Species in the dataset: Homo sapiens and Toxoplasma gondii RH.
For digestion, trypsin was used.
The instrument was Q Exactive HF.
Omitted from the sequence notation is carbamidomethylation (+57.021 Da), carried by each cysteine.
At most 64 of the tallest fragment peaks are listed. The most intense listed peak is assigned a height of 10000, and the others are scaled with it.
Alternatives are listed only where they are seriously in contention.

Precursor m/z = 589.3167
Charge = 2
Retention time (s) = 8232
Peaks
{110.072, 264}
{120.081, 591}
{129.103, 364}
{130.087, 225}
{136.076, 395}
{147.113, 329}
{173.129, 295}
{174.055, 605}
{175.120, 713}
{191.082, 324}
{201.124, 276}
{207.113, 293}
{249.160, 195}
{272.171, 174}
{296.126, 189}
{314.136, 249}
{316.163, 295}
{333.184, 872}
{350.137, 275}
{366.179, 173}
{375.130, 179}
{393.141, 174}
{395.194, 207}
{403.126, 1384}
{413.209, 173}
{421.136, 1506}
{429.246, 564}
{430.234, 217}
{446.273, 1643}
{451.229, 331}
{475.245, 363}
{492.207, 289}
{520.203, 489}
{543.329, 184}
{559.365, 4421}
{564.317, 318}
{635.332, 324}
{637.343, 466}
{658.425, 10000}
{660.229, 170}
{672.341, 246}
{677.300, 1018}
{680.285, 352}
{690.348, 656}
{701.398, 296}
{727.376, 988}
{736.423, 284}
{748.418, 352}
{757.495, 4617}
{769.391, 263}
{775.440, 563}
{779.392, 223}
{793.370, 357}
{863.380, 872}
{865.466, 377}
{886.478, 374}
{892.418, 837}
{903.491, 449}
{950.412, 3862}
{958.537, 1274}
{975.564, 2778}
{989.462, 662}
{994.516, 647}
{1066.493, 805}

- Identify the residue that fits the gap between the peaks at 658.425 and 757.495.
  That is a gap of 99.070, so it matches valine (V) (residue mass 99.068).

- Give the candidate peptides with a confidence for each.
  DSW[Dioxidation]VVLLGTR, 90%

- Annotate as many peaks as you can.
  y(1)	175.120
y(3)	333.184
y(4)	446.273
y(6)	658.425
y(7)	757.495
y(8)	975.564
b(3)	421.136
b(4)	520.203
y(3)-NH3	316.163
y(4)-NH3	429.246
y(8)-NH3	958.537
b(3)-H2O	403.126
a(3)	393.141
a(4)	492.207

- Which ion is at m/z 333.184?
  m/z 333.184, ion y(3), the last 3 residues (GTR), charge 1+.

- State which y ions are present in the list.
  y1, y3, y4, y6, y7 and y8.

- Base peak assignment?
  The signal at m/z 658.425 is annotated y(6): the last 6 residues (VLLGTR), charge 1+.